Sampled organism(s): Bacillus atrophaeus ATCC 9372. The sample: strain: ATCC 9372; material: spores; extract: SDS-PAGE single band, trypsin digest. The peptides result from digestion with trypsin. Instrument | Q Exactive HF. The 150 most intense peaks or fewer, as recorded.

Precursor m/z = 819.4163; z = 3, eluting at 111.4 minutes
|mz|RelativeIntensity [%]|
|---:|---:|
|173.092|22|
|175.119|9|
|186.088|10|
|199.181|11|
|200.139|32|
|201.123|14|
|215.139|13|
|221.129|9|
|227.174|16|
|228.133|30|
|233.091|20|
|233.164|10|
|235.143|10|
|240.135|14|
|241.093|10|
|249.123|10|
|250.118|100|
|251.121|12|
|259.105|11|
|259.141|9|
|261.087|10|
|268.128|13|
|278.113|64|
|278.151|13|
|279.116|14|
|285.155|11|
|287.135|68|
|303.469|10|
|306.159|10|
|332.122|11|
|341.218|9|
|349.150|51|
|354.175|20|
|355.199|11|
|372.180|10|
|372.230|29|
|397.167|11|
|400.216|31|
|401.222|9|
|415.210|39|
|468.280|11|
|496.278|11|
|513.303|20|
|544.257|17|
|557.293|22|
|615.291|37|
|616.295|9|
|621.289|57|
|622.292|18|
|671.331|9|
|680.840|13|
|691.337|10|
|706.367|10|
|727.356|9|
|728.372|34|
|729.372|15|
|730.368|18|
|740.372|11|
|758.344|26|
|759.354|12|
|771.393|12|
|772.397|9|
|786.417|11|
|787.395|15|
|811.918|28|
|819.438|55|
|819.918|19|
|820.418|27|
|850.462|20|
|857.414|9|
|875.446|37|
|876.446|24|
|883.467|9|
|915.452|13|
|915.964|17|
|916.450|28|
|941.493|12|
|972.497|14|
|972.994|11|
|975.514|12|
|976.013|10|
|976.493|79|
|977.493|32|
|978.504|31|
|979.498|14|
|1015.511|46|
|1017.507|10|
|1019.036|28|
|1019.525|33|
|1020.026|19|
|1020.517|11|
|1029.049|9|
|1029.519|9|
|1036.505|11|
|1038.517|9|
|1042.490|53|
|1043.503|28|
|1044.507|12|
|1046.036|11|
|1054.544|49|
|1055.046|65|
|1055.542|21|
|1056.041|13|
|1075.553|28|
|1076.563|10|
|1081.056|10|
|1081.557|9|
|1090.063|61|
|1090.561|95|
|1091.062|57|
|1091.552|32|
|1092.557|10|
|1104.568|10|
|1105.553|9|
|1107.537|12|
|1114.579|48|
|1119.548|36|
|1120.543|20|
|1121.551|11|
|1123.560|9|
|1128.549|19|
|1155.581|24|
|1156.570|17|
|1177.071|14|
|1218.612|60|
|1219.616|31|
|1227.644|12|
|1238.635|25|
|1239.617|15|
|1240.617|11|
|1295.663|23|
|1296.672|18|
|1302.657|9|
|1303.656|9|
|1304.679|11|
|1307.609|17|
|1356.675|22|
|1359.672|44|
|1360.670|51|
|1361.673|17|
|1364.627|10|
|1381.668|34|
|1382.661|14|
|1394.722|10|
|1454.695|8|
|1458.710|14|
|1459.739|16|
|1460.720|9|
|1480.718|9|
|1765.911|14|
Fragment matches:
278.151: y2+
415.210: y3+
544.257: y4+
615.291: y5+
728.372: y6+
875.446: y7+
976.493: y8+
1075.553: y9+
1238.635: y10+
975.514: y16++
1019.036: y17++
1054.544: y18++
278.113: b2+
349.150: b3+
1119.548: b10+
1218.612: b11+
1381.668: b12+
691.337: b12++
1480.718: b13+
1090.063: b19++
1155.581: b20++
1046.036: y18-NH3++
261.087: b2-NH3+
332.122: b3-NH3+
972.497: b9-H2O+
1364.627: b12-NH3+
1081.056: b19-H2O++
250.118: a2+
1091.552: a10+
251.121: a2+ isotope
279.116: b2+ isotope
616.295: y5+ isotope
729.372: y6+ isotope
876.446: y7+ isotope
976.013: y16++ isotope
977.493: y8+ isotope
978.504: y8+ 2nd isotope
1055.046: y18++ isotope
1055.542: y18++ 2nd isotope
1056.041: y18++ 3rd isotope
1076.563: y9+ isotope
1081.557: b19-H2O++ isotope
1090.561: b19++ isotope
1091.062: b19++ 2nd isotope
1092.557: a10+ isotope
1120.543: b10+ isotope
1121.551: b10+ 2nd isotope
1219.616: b11+ isotope
1382.661: b12+ isotope
Plausible peptides: {"NYAASLVRDEVYVTFLAEHMK": "99%"}
Calculated monoisotopic mass: 2455.2206 Da
Explained intensity: 45%
Cleavages seen: 15 of 20
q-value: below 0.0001
Source protein: Ribonuclease (BATR1942_07150, A0ABM5LWV3)
Residues: 372-392
Residues the ladder does not order: N1-Y2, L6-E10